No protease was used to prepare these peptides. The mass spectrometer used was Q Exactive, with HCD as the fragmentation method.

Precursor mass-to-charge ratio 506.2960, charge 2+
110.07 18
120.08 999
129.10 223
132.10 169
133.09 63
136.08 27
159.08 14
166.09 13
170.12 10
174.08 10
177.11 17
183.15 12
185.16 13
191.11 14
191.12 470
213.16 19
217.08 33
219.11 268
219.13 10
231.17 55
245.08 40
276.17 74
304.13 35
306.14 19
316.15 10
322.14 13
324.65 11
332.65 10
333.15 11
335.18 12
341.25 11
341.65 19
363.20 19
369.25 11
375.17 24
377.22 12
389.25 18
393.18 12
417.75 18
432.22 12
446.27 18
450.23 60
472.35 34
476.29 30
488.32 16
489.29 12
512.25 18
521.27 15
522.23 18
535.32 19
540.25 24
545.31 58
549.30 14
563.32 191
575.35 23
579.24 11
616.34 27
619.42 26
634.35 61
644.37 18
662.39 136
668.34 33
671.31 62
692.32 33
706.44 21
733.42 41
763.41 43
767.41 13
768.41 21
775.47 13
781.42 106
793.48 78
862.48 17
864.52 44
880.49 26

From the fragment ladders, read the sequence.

The precursor ion at m/z 506.2960 carries charge 2+, so its neutral mass is 1010.577 Da.

The y series goes from the C-terminus, and its starting value is water plus a proton (19.018):
y1 132.10: +113.08 = L/I
y2 231.17: +99.07 = V
y4 472.35: +241.18 = tentatively K + L/I, order unknown
y5 619.42: +147.07 = F
y6 706.44: +87.02 = S
y7 793.48: +87.04 = S
y8 864.52: +71.04 = A
Subtract the last y ion from the whole peptide (MH+): 147.06 = F

b ladder (N-terminus first), start = proton (1.007):
b2 219.11: +218.10 = tentatively A + F, order unknown
b3 306.14: +87.03 = S
b4 393.18: +87.04 = S
b5 540.25: +147.07 = F
b6 668.34: +128.09 = K
b7 781.42: +113.08 = L/I
b8 880.49: +99.07 = V
The gap from the last b ion to the whole peptide (MH+, less water) is 113.08, which corresponds to L/I

FASSFKIVL matches; calculated mass 1010.580 Da. The steps do not tell L from I, so the letters chosen there are not shown by the ladders.

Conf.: high
Annotated peaks:
y1	132.10
y2	231.17
y4	472.35
y5	619.42
y6	706.44
y7	793.48
y8	864.52
b2	219.11
b3	306.14
b4	393.18
b5	540.25
b6	668.34
b7	781.42
b8	880.49
y2-H2O	213.16
y7-H2O	775.47
b4-H2O	375.17
b5-H2O	522.23
b7-H2O	763.41
b8-H2O	862.48
a2	191.12
a5	512.25
int. AS	159.08
int. FK	276.17
int. SSF-H2O	304.13
int. SSF	322.14
int. KIV	341.25
int. SFK	363.20
int. FKI	389.25
int. SSFK	450.23
int. SFKI	476.29
int. FKIV	488.32
immonium F	120.08